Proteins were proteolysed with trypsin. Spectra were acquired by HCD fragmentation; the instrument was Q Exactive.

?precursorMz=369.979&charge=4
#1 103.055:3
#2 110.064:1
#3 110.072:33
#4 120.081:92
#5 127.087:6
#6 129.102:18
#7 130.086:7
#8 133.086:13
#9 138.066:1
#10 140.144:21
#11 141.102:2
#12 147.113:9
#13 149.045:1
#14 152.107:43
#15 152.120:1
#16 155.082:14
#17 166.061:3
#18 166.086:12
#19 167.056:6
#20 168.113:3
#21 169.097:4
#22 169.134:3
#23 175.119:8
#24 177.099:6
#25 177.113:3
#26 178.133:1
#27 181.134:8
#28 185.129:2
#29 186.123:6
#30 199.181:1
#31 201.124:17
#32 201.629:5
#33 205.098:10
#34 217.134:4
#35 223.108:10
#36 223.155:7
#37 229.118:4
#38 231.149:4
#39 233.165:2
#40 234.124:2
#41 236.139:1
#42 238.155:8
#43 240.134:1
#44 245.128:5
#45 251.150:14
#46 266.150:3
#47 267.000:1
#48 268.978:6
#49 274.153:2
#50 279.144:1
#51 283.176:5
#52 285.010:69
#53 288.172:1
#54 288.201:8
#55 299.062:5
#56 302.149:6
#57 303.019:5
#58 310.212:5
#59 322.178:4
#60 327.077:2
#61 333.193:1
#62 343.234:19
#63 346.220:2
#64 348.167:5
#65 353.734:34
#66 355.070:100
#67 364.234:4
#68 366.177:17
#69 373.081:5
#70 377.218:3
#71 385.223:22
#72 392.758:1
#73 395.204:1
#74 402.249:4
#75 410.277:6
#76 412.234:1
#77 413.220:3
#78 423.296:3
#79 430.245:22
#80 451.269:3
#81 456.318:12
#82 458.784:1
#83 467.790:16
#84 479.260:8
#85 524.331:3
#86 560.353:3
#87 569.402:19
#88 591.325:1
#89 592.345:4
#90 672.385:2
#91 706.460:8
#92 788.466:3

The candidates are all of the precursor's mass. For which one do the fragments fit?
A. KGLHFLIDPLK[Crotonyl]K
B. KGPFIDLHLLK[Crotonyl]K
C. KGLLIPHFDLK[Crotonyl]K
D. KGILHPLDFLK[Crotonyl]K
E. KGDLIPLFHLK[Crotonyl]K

B fits best. b and y ions matched: 5 for A, 12 for B, 4 for C, 4 for D and 4 for E.

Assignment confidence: 99%
Matched peaks: 110.07 immonium H | 120.08 immonium F | 129.10 y_1-H2O | 130.09 y_1-NH3 | 133.09 b_3-H2O++ | 147.11 y_1 | 168.11 b_2-H2O | 169.10 b_2-NH3 | 186.12 b_2 | 266.15 b_3-NH3 | 283.18 b_3 | 302.15 int GPF | 343.23 y_2 | 353.73 y_5++ | 364.23 int LHL | 366.18 int DLH | 377.22 b_7-H2O++ | 402.25 a_4 | 410.28 y_6++ | 412.23 b_4-H2O | 413.22 b_4-NH3 | 423.30 int LLK[Crotonyl] | 430.25 b_4 | 456.32 y_3 | 458.78 y_7-H2O++ | 467.79 y_7++ | 479.26 int IDLH | 524.33 y_8++ | 560.35 int HLLK[Crotonyl] | 569.40 y_4 | 706.46 y_5